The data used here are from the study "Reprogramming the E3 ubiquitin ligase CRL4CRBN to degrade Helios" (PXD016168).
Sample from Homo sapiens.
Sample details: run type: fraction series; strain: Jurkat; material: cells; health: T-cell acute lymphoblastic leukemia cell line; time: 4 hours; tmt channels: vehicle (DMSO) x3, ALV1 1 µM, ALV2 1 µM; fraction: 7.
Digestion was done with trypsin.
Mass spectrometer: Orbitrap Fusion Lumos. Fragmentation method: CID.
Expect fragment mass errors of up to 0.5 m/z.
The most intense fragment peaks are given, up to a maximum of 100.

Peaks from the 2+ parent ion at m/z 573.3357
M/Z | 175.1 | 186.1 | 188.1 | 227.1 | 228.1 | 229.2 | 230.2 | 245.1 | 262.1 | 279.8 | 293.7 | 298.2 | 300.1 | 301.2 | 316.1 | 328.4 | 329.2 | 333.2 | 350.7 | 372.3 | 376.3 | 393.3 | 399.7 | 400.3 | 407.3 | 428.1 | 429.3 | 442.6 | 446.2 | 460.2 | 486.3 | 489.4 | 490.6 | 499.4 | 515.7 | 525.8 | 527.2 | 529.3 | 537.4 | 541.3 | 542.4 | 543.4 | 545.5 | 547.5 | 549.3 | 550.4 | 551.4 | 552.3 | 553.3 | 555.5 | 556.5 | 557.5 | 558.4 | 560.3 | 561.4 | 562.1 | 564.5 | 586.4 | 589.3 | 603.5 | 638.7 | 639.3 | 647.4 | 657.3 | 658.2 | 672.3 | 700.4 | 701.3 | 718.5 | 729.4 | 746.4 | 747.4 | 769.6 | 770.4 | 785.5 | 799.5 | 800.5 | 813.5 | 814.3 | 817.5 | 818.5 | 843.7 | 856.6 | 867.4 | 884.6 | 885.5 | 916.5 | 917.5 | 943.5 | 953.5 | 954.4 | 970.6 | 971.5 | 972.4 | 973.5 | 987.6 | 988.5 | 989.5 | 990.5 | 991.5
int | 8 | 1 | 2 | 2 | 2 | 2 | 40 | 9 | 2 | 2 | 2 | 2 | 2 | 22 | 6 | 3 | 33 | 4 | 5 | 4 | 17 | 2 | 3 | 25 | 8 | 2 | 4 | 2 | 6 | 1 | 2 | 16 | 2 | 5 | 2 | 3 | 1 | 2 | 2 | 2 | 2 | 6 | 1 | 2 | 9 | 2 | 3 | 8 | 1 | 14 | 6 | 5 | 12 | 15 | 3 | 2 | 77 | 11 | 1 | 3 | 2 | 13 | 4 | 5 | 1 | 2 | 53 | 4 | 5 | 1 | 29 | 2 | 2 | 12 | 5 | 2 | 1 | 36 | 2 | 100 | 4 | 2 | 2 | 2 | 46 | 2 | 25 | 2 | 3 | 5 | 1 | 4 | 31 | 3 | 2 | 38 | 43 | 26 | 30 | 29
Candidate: [+229.1629]-VAWNLASR
Confidence in the match: 0.99
Runners-up: nothing close
Formula: C49[13C]4H85N14[15N]O13 | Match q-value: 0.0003 | Protein: PH and SEC7 domain-containing protein 4 (PSD4, Q8NDX1) | Location: 587-594 | Precursor neutral mass: 1144.657 Da | Residues whose order the peaks leave open: none
Annotation: 175.1 y(1) +R; 262.1 y(2) +S; 333.2 y(3) +A; 446.2 y(4) +L; 560.3 y(5) +N; 746.4 y(6) +W; 817.5 y(7) +A; 329.2 b(1) +[+229.1629]-V; 400.3 b(2) +A; 586.4 b(3) +W; 700.4 b(4) +N; 813.5 b(5) +L; 884.6 b(6) +A; 971.5 b(7) +S; 245.1 y(2)-NH3; 316.1 y(3)-NH3; 429.3 y(4)-NH3; 542.4 y(5)-H2O; 543.4 y(5)-NH3; 799.5 y(7)-H2O; 867.4 b(6)-NH3; 953.5 b(7)-H2O; 301.2 a(1); 372.3 a(2); 558.4 a(3); 785.5 a(5); 943.5 a(7); 564.5 p-H2O^2; 561.4 y(5) isotope; 701.3 b(4) isotope; 747.4 y(6) isotope; 814.3 b(5) isotope; 818.5 y(7) isotope; 885.5 b(6) isotope; 954.4 b(7)-H2O isotope; 972.4 b(7) isotope